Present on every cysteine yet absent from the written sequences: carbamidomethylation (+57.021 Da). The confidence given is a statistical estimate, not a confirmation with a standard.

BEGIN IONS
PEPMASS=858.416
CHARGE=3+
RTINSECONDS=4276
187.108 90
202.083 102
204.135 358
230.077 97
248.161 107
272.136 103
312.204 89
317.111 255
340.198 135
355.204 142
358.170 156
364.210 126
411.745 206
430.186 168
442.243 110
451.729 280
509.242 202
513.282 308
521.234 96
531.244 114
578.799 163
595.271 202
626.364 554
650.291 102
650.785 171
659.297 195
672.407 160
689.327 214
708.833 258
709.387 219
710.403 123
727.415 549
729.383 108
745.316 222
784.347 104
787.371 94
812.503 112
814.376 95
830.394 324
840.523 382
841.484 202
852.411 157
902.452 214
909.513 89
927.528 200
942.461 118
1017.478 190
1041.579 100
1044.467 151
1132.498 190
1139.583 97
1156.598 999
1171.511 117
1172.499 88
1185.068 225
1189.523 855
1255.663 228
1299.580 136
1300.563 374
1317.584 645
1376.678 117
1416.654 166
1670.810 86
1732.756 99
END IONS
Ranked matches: no reliable match

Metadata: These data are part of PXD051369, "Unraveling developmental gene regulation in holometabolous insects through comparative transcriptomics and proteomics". Biological source: Bombyx mori. Experimental condition: material: whole animal; time: egg, freshly laid (white); stage: egg. The digesting enzyme was trypsin. The measurements used Orbitrap Exploris 480 as the mass spectrometer and HCD for fragmentation.